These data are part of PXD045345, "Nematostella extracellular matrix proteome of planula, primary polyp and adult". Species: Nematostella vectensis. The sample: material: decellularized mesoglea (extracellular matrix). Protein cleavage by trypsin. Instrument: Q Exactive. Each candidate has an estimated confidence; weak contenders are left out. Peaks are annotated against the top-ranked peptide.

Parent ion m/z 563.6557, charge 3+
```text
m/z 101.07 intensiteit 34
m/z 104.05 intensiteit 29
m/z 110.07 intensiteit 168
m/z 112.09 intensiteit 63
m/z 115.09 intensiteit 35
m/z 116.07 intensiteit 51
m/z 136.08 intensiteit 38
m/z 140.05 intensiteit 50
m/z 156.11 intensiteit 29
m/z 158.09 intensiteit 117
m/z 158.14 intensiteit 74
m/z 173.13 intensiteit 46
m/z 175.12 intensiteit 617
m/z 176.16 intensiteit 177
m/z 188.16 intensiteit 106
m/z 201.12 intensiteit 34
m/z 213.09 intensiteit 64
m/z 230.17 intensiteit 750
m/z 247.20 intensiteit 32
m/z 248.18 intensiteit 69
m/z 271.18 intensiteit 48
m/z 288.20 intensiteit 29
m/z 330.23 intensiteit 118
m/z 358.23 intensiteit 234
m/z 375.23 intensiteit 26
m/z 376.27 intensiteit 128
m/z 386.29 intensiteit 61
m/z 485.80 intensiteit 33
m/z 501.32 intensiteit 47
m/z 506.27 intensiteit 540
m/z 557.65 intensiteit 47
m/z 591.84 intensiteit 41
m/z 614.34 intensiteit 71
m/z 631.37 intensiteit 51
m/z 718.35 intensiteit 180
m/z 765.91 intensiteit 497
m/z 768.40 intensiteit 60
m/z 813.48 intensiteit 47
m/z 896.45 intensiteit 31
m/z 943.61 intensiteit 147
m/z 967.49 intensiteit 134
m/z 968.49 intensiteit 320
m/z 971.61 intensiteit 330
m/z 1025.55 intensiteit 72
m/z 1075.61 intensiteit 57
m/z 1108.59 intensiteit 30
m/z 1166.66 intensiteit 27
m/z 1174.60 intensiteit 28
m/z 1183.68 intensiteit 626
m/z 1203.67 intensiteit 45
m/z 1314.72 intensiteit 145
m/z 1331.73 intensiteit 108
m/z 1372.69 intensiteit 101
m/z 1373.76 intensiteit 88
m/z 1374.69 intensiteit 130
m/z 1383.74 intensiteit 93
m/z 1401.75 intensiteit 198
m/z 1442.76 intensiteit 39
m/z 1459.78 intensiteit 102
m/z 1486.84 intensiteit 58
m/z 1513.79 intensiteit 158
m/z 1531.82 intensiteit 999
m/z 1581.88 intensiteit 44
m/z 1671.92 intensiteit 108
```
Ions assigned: 175.12 y1+ +R | 288.20 y2+ +L | 375.23 y3+ +S | 506.27 y4+ +M | 718.35 y6+ +PD | 1075.61 y7+ +K[TMT6plex] | 1203.67 y8+ +Q | 1331.73 y9+ +Q | 358.23 b1+ +[TMT6plex]-Q | 614.34 b3+ +QQ | 971.61 b4+ +K[TMT6plex] | 1183.68 b6+ +PD | 1314.72 b7+ +M | 1401.75 b8+ +S | 158.09 y1-NH3+ | 271.18 y2-NH3+ | 1166.66 b6-NH3+ | 1383.74 b8-H2O+ | 330.23 a1+ | 943.61 a4+ | 1373.76 a8+ | 557.65 p-H2O+++ | 173.13 int SL-CO | 201.12 int SL | 213.09 int PD | 101.07 immonium Q | 104.05 immonium M | 112.09 immonium R-NH3 | 230.17 whole tag
Candidate: [TMT6plex]-QQQK[TMT6plex]PDMSLR (99%)
Mods: a TMT 6/10/11-plex tag on the N-terminus and a TMT 6/10/11-plex tag on K4
Chemical formula: C66[13C]8H127N19[15N]2O21S
Mass error: +0.4 ppm
From protein: Amine oxidase domain-containing protein (NEMVEDRAFT_v1g201904, A7RTH2)
Protein's organism: Nematostella vectensis
Precursor neutral mass: 1687.945 Da
Order taken from the database: P5-D6